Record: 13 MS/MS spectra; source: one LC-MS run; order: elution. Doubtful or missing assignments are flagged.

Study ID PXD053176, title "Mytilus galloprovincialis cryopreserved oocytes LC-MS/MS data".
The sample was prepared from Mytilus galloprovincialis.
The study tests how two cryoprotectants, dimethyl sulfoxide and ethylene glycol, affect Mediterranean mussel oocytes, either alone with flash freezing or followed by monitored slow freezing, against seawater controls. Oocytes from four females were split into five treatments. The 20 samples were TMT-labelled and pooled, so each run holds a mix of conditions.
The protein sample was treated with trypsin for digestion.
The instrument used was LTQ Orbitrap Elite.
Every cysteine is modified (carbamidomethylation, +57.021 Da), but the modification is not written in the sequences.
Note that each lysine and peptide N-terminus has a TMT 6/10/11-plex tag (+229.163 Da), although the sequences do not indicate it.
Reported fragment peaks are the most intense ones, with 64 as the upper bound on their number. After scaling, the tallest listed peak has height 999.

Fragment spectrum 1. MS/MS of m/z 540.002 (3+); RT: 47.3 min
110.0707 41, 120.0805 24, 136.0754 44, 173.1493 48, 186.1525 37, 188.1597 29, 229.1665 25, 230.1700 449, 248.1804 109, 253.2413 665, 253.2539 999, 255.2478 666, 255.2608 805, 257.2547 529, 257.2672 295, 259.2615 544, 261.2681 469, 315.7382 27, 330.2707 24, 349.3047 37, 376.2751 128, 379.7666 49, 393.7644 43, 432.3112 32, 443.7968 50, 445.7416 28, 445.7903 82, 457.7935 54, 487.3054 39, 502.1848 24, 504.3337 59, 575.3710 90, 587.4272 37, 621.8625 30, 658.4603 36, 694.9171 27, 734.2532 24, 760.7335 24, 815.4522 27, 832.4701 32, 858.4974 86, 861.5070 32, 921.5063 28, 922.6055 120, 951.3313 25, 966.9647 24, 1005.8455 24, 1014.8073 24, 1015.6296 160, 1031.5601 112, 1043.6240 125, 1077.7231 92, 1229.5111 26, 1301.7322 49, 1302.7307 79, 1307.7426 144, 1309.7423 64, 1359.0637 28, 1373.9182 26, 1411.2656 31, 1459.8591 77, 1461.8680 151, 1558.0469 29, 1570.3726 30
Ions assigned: whole tag (230.1700); y1+ (376.2751); b3++ (393.7644); b4++ (457.7935); y2-NH3+ (487.3054); y2+ (504.3337); y3+ (575.3710); b1+ (587.4272); b7++ (621.8625); b2+ (658.4603); y5-NH3+ (815.4522); y5+ (832.4701); a5+ (1015.6296); y7+ (1031.5601); b5+ (1043.6240)
Ranked matches:
* KAQQEAQK (0.90)
Formula: C62[13C]12H127N16[15N]3O20
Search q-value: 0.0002
Residues whose order the peaks leave open: none

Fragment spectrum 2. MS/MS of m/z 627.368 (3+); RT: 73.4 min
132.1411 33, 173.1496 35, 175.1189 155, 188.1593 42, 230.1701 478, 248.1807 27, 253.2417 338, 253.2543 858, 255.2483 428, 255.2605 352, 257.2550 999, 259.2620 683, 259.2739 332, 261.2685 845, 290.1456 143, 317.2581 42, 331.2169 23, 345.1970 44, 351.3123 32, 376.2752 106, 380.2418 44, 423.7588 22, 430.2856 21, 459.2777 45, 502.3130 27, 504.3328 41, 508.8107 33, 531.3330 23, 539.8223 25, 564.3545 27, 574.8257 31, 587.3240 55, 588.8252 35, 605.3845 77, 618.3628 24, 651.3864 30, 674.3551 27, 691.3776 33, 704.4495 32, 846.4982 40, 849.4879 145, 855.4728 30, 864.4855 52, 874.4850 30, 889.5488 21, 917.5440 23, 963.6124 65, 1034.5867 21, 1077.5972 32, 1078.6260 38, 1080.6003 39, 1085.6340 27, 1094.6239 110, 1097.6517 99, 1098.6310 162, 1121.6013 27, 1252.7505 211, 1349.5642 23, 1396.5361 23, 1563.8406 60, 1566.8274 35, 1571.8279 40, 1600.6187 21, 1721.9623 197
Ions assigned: whole tag (230.1701); y1+ (376.2752); b3++ (380.2418); b4++ (423.7588); b5++ (459.2777); y2+ (504.3328); b6++ (508.8107); b7++ (588.8252); y3+ (605.3845); y4+ (704.4495); y5+ (864.4855); a5+ (889.5488); b5+ (917.5440); y7+ (1034.5867)
Ranked matches:
* GKDSAVCVTQK (0.90)
Formula: C72[13C]12H145N18[15N]3O24S
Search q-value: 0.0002
Residues whose order the peaks leave open: G1-D3

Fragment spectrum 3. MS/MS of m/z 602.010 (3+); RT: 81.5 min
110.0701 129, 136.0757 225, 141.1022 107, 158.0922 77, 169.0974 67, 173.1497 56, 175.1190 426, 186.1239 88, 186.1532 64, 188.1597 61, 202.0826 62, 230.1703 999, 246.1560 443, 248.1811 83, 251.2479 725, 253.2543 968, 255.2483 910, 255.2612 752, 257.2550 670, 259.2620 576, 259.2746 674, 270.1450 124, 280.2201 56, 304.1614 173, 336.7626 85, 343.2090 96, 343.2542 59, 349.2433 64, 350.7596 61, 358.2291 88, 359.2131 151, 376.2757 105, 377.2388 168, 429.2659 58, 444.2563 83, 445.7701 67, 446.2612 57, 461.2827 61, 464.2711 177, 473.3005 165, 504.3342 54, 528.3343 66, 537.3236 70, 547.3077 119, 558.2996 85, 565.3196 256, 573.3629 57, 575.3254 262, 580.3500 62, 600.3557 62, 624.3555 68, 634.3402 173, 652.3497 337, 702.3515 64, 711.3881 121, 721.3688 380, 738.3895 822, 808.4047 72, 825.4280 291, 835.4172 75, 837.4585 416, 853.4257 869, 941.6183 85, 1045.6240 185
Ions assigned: y1-NH3+ (158.0922); y1+ (175.1190); whole tag (230.1703); y2+ (246.1560); b2++ (350.7596); b6++ (580.3500); y7+ (702.3515)
Ranked matches:
* KLIECGANVDAR (0.90)
Formula: C71[13C]8H136N20[15N]2O23S
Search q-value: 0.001
Residues whose order the peaks leave open: K1-L2, I3-C5, A7-D10

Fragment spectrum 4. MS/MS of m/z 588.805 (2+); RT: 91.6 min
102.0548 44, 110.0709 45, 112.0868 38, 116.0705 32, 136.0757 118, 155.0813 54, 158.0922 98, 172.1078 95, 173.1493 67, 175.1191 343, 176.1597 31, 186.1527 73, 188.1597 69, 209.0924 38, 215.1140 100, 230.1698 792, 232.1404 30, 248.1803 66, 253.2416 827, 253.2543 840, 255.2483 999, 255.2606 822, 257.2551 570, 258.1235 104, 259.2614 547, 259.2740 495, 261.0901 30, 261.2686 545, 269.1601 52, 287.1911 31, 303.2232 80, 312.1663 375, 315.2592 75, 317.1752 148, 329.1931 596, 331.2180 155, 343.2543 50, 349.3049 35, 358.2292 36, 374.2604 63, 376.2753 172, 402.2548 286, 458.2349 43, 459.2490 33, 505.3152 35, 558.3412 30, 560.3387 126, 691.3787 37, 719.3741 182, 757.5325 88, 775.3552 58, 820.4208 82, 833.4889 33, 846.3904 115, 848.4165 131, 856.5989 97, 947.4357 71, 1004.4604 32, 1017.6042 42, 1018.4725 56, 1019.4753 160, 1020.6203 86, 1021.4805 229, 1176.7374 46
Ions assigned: imm(E) (102.0548); imm(R-NH3) (112.0868); y1-NH3+ (158.0922); y1+ (175.1191); y2-NH3+ (215.1140); whole tag (230.1698); y2+ (232.1404); a1+ (303.2232); y3-NH3+ (312.1663); y3+ (329.1931); b1+ (331.2180); a2+ (374.2604); b2+ (402.2548); y4+ (458.2349); a3+ (560.3387); a4+ (691.3787); b4+ (719.3741); y6+ (775.3552); a5+ (820.4208); y7+ (846.3904); b5+ (848.4165)
Ranked matches:
* TAWMEPGR (0.99)
Formula: C49[13C]4H82N13[15N]O14S
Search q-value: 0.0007
Residues whose order the peaks leave open: W3-M4

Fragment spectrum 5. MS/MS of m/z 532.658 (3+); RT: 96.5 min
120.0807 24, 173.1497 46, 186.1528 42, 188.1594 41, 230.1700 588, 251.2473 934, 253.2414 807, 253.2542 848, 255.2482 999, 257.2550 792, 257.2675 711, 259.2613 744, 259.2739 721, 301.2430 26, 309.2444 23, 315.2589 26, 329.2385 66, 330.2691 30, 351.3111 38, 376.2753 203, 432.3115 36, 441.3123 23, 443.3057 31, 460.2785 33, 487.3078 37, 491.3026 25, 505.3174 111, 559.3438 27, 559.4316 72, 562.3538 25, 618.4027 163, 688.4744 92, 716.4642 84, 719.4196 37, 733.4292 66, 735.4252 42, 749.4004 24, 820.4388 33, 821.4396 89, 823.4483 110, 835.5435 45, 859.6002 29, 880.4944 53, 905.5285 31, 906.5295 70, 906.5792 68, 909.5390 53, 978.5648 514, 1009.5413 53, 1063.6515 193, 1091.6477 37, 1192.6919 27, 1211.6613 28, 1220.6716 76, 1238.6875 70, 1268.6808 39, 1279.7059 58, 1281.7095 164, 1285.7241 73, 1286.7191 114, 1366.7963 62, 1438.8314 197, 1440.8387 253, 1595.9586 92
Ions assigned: imm(F) (120.0807); whole tag (230.1700); y1+ (376.2753); y2-H2O+ (487.3078); y2+ (505.3174); a1+ (559.4316); y3+ (618.4027); a2+ (688.4744); b2+ (716.4642); y4+ (733.4292); a3+ (835.5435); y5+ (880.4944); b4+ (978.5648); y6+ (1009.5413); a5+ (1063.6515); b5+ (1091.6477); p+ (1595.9586)
Ranked matches:
* KEFDLEK (0.90)
Formula: C65[13C]12H125N12[15N]3O20
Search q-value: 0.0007
Residues whose order the peaks leave open: none

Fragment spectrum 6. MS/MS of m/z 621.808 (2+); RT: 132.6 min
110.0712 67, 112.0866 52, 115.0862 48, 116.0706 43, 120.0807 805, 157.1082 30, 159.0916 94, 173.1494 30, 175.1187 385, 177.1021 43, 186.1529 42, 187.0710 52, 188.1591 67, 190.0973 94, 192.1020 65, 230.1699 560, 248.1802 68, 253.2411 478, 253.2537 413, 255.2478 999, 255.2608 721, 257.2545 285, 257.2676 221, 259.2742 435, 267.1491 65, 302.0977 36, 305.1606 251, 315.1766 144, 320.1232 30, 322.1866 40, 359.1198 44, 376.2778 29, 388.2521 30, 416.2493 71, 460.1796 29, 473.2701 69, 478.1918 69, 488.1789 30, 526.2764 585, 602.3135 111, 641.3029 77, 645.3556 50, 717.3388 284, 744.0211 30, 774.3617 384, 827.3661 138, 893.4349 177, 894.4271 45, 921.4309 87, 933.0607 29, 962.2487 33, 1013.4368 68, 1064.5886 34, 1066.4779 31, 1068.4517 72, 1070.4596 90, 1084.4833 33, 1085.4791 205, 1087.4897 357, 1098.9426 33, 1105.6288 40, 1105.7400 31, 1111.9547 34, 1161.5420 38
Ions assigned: imm(R-NH3) (112.0866); imm(F) (120.0807); y1-H2O+ (157.1082); imm(W) (159.0916); y1+ (175.1187); whole tag (230.1699); GED internal (302.0977); y2-NH3+ (305.1606); DGF internal (320.1232); y2+ (322.1866); GEDG internal (359.1198); a1+ (388.2521); b1+ (416.2493); b2+ (473.2701); y4+ (526.2764); b3+ (602.3135); y5+ (641.3029); b4+ (717.3388); b5+ (774.3617); y7+ (827.3661); a6+ (893.4349); b6+ (921.4309)
Ranked matches:
* WGEDGFFR (0.99)
Formula: C56[13C]4H80N13[15N]O15
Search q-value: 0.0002
Residues whose order the peaks leave open: none

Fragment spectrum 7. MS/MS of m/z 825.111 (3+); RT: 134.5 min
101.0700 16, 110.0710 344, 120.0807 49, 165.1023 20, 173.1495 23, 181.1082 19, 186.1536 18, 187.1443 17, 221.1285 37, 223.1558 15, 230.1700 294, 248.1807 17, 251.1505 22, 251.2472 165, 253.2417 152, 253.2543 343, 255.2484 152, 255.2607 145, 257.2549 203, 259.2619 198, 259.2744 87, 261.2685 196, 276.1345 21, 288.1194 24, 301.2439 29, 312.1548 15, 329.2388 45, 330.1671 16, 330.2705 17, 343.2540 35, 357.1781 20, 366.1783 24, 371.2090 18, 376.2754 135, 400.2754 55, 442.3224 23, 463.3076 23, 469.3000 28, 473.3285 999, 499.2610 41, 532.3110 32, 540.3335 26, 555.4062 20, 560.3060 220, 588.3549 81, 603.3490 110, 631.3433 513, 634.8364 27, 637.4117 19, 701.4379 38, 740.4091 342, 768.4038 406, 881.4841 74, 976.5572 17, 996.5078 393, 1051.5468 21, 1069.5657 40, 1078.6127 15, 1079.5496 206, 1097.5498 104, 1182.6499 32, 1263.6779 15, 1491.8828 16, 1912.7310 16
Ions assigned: imm(Q) (101.0700); imm(H) (110.0710); imm(F) (120.0807); HL-CO internal (223.1558); whole tag (230.1700); HL internal (251.1505); FQ internal (276.1345); GET internal (288.1194); a1+ (301.2439); LDT-H2O internal (312.1548); b1+ (329.2388); LDT internal (330.1671); QLD internal (357.1781); HLD internal (366.1783); y1+ (376.2754); b2+ (400.2754); y2+ (473.3285); a3+ (532.3110); b3+ (560.3060); y3+ (588.3549); a4+ (603.3490); b4+ (631.3433); y4+ (701.4379); a5+ (740.4091); b5+ (768.4038); b6+ (881.4841); y6+ (976.5572); b7+ (996.5078); a8+ (1069.5657); b8-H2O+ (1079.5496); b8+ (1097.5498); y9+ (1263.6779)
Ranked matches:
* VACAHLDTIGETFQLDPK (0.99)
Formula: C104[13C]8H179N25[15N]2O33S
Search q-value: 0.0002
Residues whose order the peaks leave open: G10-T12, F13-Q14

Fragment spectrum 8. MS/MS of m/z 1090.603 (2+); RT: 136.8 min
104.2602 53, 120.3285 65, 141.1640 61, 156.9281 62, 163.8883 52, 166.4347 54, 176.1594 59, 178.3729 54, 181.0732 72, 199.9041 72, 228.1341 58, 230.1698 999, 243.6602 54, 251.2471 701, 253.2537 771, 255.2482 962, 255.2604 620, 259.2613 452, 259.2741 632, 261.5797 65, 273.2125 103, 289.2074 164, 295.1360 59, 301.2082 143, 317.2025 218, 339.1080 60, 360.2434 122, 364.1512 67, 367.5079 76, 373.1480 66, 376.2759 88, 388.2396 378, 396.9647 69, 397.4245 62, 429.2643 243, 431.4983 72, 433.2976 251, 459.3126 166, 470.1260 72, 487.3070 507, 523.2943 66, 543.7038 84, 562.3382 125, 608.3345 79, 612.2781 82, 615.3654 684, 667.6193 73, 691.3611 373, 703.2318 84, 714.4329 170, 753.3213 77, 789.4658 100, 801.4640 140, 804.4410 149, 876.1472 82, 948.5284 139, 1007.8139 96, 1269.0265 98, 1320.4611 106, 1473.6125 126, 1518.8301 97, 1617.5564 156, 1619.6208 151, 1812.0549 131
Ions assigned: whole tag (230.1698); a1+ (289.2074); b1+ (317.2025); a2+ (360.2434); SFE internal (364.1512); y1+ (376.2759); b2+ (388.2396); y2+ (433.2976); a3+ (459.3126); b3+ (487.3070); y3+ (562.3382); b4+ (615.3654); b5+ (714.4329); y5+ (789.4658); b6+ (801.4640); b7+ (948.5284)
Ranked matches:
* SAVQVSFESNLNIEGK (0.99)
Formula: C90[13C]8H160N22[15N]2O31
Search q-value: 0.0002
Residues whose order the peaks leave open: E8-L11, N12-I13

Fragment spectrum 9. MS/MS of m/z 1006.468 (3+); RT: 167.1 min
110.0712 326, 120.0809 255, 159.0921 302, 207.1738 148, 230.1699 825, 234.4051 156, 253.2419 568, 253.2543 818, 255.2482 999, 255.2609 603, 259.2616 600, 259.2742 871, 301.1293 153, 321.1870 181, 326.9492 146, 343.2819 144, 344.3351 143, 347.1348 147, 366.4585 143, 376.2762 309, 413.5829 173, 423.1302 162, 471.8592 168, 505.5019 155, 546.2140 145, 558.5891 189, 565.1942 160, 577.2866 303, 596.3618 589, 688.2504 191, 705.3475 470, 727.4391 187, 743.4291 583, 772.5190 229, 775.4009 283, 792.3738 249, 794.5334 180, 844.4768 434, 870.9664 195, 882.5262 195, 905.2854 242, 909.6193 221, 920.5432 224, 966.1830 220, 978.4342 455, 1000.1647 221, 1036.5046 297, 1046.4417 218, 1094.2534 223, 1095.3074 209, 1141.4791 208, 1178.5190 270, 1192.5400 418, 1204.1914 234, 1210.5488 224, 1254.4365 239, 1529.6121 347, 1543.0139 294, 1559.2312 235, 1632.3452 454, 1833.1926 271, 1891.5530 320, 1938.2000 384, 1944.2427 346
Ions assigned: imm(F) (120.0809); imm(W) (159.0921); whole tag (230.1699); y1+ (376.2762); b3+ (577.2866); y3+ (596.3618); b4+ (705.3475); y4+ (743.4291); b5+ (792.3738); y5+ (844.4768); b7+ (978.4342)
Ranked matches:
* MSEQSADNQMFWNM(+15.99)DITFGYK (0.45)
* MSEQSADNQM(+15.99)FWNMDITFGYK (0.45)

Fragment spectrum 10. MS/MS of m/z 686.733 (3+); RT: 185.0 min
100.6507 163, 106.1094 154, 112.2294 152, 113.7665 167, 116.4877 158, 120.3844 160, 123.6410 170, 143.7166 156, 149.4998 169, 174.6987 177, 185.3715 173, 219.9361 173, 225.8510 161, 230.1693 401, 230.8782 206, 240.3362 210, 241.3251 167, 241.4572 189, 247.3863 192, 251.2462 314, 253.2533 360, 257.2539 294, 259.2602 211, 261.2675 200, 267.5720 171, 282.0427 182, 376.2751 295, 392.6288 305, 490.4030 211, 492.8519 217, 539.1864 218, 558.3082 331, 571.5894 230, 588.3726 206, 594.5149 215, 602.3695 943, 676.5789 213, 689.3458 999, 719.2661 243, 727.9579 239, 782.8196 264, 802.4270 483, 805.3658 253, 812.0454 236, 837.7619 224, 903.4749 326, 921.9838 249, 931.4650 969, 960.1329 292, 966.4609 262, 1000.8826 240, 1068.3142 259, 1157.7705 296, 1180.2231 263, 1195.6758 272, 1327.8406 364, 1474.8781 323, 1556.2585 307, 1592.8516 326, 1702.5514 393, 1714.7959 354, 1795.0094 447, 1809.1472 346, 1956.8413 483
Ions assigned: whole tag (230.1693); y1+ (376.2751); b3+ (558.3082); y3+ (602.3695); b4+ (689.3458); b5+ (802.4270); a6+ (903.4749); b6+ (931.4650)
Ranked matches:
* DNVMIEVLTIVPEK (0.90)
Formula: C87[13C]8H162N18[15N]2O27S
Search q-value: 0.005
Residues whose order the peaks leave open: D1-V3, V7-V11, P12-E13

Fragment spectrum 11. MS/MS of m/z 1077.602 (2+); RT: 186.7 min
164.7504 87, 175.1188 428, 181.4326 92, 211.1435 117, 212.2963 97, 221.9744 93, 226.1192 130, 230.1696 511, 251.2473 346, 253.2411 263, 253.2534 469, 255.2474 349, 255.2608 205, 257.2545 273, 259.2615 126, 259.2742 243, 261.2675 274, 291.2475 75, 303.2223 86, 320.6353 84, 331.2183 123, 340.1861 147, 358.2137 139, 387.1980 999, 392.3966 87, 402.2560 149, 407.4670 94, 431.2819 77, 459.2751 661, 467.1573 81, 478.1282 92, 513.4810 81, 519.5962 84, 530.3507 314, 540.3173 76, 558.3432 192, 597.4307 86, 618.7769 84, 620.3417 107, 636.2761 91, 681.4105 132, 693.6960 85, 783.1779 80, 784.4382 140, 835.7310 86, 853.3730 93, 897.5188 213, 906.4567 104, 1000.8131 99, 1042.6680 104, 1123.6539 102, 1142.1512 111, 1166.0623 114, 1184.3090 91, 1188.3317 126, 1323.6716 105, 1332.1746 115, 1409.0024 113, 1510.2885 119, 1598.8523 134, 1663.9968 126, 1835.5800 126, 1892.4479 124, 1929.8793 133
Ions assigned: y1+ (175.1188); whole tag (230.1696); a1+ (303.2223); b1+ (331.2183); PEL internal (340.1861); PLF internal (358.2137); y3+ (387.1980); b2+ (402.2560); a3+ (431.2819); b3+ (459.2751); a4+ (530.3507); b4+ (558.3432); y11-H2O++ (620.3417); b6+ (784.4382); b7+ (897.5188)
Ranked matches:
* TAGVPELVPLFVTVDPDR (0.90)
Formula: C96[13C]4H161N22[15N]O29
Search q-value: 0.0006
Residues whose order the peaks leave open: P5-E6, V8-D15, P16-D17

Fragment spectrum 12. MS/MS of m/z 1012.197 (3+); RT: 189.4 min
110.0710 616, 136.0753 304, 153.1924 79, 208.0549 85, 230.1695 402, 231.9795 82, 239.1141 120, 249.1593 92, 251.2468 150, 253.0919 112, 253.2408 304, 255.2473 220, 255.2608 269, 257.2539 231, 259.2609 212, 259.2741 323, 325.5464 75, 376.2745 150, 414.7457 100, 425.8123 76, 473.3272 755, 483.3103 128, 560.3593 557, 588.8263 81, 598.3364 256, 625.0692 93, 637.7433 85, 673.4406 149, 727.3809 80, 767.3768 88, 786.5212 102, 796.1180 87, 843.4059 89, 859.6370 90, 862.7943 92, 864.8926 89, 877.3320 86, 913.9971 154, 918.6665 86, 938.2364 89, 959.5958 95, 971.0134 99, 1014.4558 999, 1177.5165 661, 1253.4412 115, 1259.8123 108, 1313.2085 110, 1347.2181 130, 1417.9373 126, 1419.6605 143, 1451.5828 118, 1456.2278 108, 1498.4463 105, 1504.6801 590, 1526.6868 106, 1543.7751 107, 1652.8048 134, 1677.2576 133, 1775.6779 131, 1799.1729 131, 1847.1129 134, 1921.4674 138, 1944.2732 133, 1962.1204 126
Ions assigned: imm(H) (110.0710); imm(Y) (136.0753); whole tag (230.1695); HT internal (239.1141); DH internal (253.0919); y1+ (376.2745); y2+ (473.3272); b3+ (483.3103); y3+ (560.3593); b4+ (598.3364); y4+ (673.4406); b5+ (727.3809); y5+ (786.5212); b8+ (1014.4558); b9+ (1177.5165); b12+ (1504.6801)
Ranked matches:
* GPVDEDGDYIVDHTIVMYLISPK (0.99)
Formula: C132[13C]8H218N28[15N]2O42S
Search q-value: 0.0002
Residues whose order the peaks leave open: G1-V3, D6-D8, I10-D12, H13-Y18

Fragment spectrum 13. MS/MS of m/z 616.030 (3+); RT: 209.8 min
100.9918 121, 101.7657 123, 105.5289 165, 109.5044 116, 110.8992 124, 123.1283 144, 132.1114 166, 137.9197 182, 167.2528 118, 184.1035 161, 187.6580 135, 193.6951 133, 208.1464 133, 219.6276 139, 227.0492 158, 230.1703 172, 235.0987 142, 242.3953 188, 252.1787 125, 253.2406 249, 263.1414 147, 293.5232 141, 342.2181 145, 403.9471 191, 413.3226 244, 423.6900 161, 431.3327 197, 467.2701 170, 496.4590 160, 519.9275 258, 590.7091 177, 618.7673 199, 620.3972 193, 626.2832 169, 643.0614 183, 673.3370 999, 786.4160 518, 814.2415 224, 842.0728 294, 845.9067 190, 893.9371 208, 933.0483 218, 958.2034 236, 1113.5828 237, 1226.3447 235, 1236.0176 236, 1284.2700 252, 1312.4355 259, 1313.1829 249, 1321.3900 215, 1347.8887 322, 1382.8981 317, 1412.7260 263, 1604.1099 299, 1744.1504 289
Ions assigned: whole tag (230.1703); y3+ (620.3972); b5+ (673.3370); b6+ (786.4160); b9+ (1113.5828)
Ranked matches:
* EGAADLIVDLIMK (0.90)
Formula: C77[13C]8H146N16[15N]2O24S
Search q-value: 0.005
Residues whose order the peaks leave open: E1-D5, I7-D9, I11-K13